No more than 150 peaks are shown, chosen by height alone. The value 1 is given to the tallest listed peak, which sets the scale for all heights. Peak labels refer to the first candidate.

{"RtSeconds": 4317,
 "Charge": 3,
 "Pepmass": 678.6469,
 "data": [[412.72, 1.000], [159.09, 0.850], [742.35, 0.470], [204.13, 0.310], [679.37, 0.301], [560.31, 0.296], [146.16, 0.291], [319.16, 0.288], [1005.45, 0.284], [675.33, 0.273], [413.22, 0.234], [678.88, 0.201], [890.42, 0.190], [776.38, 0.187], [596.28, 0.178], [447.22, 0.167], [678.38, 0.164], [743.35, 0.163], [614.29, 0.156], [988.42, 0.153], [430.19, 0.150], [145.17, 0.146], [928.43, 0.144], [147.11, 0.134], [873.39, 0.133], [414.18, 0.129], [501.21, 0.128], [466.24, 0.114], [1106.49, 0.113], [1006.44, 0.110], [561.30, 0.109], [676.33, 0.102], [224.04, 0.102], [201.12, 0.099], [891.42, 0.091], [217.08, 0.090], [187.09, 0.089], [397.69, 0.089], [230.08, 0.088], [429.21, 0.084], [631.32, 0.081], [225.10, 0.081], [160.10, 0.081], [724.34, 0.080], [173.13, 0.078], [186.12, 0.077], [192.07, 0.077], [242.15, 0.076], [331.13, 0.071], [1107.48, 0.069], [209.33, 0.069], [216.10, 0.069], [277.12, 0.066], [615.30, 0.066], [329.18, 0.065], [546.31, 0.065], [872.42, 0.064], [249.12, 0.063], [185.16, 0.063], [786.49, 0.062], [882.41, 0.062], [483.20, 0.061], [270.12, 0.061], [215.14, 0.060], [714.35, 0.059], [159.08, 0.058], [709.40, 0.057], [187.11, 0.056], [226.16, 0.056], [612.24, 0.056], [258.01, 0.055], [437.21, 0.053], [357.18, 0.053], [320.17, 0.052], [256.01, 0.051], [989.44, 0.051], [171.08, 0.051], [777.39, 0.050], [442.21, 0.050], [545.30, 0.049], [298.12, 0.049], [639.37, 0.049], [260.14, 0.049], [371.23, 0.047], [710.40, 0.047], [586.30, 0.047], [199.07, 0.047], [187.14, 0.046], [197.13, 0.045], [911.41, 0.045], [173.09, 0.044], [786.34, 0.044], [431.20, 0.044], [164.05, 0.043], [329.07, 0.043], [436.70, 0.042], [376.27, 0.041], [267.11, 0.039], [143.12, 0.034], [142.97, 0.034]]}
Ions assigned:
147.11 → y1 +K
204.13 → y2 +G
319.16 → y3 +D
447.22 → y4 +Q
560.31 → y5 +L
675.33 → y6 +D
776.38 → y7 +T
890.42 → y8 +N
1005.45 → y9 +D
1106.49 → y10 +T
277.12 → b2 +FE
414.18 → b3 +H
501.21 → b4 +S
614.29 → b5 +L
742.35 → b6 +Q
928.43 → b7 +W
186.12 → y2-H2O
187.11 → y2-NH3
429.21 → y4-H2O
430.19 → y4-NH3
872.42 → y8-H2O
873.39 → y8-NH3
436.70 → y8-H2O++
437.21 → y8-NH3++
988.42 → y9-NH3
483.20 → b4-H2O
596.28 → b5-H2O
724.34 → b6-H2O
911.41 → b7-NH3
249.12 → a2
586.30 → a5
714.35 → a6
173.13 → int(SL-CO)
199.07 → int(TD-H2O)
201.12 → int(SL)
216.10 → int(NT)
217.08 → int(TD)
225.10 → int(HS)
230.08 → int(DN)
242.15 → int(LQ)
267.11 → int(EH)
329.18 → int(SLQ)
331.13 → int(TDN)
357.18 → int(DLQ)
466.24 → int(HSLQ)
159.09 → immonium W
160.10 → immonium W 13C
431.20 → y4-NH3 13C
615.30 → b5 13C
676.33 → y6 13C
743.35 → b6 13C
1107.48 → y10 13C
Possible identities:
  FEHSLQWTDNTDLQDGK | high, 99%
Chemical formula: C88H128N24O32
Theoretical neutral mass: 2032.9126 Da
Precursor error: +3.1 ppm
Explained intensity: 60%
Cleavages seen: 15 of 16
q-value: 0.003
Taxon: Desulfovibrio ferrophilus
Cleavage: one end was not made by the enzyme
Order not fixed by the main ion series: F1-E2

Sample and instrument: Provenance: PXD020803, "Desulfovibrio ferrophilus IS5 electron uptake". Sampled organism(s): Desulfovibrio ferrophilus. The sample: strain: IS5; material: whole cells. Digest: trypsin. Mass spectrometer: Q Exactive HF.